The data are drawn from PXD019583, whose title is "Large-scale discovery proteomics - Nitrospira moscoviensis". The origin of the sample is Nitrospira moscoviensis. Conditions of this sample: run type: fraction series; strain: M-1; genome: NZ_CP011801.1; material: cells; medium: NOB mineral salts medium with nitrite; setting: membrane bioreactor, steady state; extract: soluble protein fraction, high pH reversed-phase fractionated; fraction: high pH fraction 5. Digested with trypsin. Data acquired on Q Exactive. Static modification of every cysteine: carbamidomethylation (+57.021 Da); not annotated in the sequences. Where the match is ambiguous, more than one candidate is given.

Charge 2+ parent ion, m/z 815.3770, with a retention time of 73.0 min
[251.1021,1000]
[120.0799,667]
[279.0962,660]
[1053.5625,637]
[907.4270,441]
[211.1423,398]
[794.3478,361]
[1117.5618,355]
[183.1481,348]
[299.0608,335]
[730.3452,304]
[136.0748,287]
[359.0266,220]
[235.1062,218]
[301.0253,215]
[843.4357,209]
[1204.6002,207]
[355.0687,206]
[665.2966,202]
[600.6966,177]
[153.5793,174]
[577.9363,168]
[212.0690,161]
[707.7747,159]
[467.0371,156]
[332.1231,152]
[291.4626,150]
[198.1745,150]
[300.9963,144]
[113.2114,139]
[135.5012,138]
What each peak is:
y5: 665.2966
y6: 794.3478
y7: 907.4270
y9: 1117.5618
y10: 1204.6002
b2: 279.0962
y6-CH4SO: 730.3452
y9-CH4SO: 1053.5625
a2: 251.1021
PL-CO internal: 183.1481
PL internal: 211.1423
FS internal: 235.1062
imm(F): 120.0799
imm(Y): 136.0748
Best match: DYFSPLIETQM[+15.9949]NR 99%
Matched intensity: 67% | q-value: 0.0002 | Protein: NADH-quinone oxidoreductase (nuoG, A0A0K2G7Z6) | Location: 138-150 | Species: Nitrospira moscoviensis | Neutral mass: 1628.739 Da